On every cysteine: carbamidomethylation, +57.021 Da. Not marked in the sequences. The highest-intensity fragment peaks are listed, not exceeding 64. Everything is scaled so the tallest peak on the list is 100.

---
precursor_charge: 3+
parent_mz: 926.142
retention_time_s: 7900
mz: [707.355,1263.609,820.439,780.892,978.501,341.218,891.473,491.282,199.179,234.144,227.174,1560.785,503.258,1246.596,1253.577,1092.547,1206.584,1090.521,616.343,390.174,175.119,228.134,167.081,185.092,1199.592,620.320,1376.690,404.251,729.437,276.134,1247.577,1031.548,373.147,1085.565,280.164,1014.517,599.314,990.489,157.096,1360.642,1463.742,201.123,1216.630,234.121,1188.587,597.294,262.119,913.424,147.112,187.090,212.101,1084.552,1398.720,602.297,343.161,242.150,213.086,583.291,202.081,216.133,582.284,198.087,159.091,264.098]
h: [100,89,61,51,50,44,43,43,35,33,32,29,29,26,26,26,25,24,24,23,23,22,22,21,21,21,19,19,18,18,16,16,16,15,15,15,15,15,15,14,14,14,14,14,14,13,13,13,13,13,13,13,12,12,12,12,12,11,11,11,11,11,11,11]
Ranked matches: {"LLNFQLSNTANPSLGNNSALSESGLSK": "confident, 99%"}
Mods: none; Calculated mass: 2775.4039 Da; Explained intensity: 80%; Cleavages seen: 20 of 26; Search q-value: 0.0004
Peak labels: y1+ 147.11; internal PS-CO 157.10; internal PS-H2O 167.08; internal PS 185.09; a2+ 199.18; internal LS 201.12; internal SN 202.08; internal NP 212.10; y2-H2O+ 216.13; b2+ 227.17; internal LN 228.13; internal NF-CO 234.12; y2+ 234.14; internal QL 242.15; internal NF 262.12; internal FQ 276.13; b3+ 341.22; internal GNNS 373.15; internal NFQ 390.17; y4+ 404.25; y5+ 491.28; internal LNFQ 503.26; b5-NH3+ 599.31; b5+ 616.34; y6+ 620.32; y7+ 707.36; b6+ 729.44; y16++ 780.89; y8+ 820.44; y9+ 891.47; y10+ 978.50; b9-NH3+ 1014.52; b9+ 1031.55; b10-NH3+ 1085.57; y11+ 1092.55; y12-H2O+ 1188.59; b11-NH3+ 1199.59; y12+ 1206.58; b11+ 1216.63; y13-NH3+ 1246.60; y13+ 1263.61; y14+ 1376.69; y15+ 1463.74; y16+ 1560.79

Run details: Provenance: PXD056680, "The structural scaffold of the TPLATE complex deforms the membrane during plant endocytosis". The analysed material came from Arabidopsis thaliana. Protein cleavage by trypsin.